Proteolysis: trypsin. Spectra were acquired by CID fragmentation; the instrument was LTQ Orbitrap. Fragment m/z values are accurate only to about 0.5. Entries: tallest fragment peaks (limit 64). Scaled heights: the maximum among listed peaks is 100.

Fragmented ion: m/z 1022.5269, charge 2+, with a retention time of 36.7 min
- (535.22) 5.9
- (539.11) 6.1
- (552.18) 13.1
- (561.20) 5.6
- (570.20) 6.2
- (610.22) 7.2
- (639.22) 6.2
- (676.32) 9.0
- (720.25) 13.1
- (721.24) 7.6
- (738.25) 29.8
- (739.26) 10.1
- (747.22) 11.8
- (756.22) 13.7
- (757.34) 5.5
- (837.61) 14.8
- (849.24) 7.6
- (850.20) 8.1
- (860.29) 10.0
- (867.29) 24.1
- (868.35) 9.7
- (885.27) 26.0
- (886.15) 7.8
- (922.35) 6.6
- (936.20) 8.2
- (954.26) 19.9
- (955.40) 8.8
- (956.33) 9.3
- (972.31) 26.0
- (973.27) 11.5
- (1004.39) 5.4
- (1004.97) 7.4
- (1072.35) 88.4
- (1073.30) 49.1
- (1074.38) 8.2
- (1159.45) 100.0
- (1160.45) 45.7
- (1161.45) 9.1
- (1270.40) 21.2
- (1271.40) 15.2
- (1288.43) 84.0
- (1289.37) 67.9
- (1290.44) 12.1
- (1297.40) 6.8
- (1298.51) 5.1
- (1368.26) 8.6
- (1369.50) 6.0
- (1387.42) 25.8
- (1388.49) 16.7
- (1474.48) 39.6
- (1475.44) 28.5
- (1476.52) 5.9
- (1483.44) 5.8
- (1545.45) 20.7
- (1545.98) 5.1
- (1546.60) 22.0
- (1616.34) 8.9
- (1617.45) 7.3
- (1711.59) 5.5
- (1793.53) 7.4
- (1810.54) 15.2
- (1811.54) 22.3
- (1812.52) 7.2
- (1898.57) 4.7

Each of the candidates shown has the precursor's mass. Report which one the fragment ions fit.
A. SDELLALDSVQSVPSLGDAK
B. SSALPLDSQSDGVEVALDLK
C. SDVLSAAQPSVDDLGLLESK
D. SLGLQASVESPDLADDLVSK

SLGLQASVESPDLADDLVSK, candidate D.

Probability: 99%
Fragment matches:
mz,ion
561.20,y5
676.32,y6
747.22,y7
860.29,y8
1072.35,y10
1159.45,y11
1288.43,y12
1387.42,y13
1474.48,y14
1545.45,y15
922.35,y18²⁺
570.20,b6
756.22,b8
885.27,b9
972.31,b10
1297.40,b13
1483.44,b15
1711.59,b17
1270.40,y12-H2O
552.18,b6-H2O
639.22,b7-H2O
738.25,b8-H2O
867.29,b9-H2O
954.26,b10-H2O
757.34,b8 iso1
886.15,b9 iso1
955.40,b10-H2O iso1
973.27,b10 iso1
1073.30,y10 iso1
1160.45,y11 iso1
1289.37,y12 iso1
1298.51,b13 iso1
1388.49,y13 iso1
1475.44,y14 iso1